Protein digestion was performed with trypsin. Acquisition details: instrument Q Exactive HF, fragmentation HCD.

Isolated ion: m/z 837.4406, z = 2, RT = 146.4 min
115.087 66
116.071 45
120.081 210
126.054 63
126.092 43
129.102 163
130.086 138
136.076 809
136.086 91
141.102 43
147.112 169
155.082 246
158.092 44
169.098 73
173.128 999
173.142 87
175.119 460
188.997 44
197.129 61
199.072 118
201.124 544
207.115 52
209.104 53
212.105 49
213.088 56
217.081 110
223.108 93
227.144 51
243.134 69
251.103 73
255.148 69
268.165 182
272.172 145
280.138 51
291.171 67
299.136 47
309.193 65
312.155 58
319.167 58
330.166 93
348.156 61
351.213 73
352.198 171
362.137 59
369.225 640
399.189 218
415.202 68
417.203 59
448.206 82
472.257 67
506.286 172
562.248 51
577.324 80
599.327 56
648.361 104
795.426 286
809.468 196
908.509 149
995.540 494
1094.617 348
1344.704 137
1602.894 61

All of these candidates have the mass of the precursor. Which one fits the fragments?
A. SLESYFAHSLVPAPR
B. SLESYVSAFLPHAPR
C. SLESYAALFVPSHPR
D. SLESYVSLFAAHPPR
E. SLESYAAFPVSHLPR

Candidate D.

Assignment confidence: high
Labelled peaks: Imm-F at 120.08, Imm-Y at 136.08, y(1)-NH3 at 158.09, a(2) at 173.13, y(1) at 175.12, internal-ES-H2O at 199.07, b(2) at 201.12, internal-AH at 209.10, internal-ES at 217.08, internal-SY-CO at 223.11, internal-LE at 243.13, internal-SY at 251.10, y(2)-NH3 at 255.15, y(2) at 272.17, b(3)-H2O at 312.16, b(3) at 330.17, y(3)-H2O at 351.21, y(3)-NH3 at 352.20, y(3) at 369.23, b(4)-H2O at 399.19, b(4) at 417.20, y(4) at 506.29, b(5)-H2O at 562.25, y(5) at 577.32, y(6) at 648.36, y(7) at 795.43, y(8) at 908.51, y(9) at 995.54, y(10) at 1094.62, y(12) at 1344.70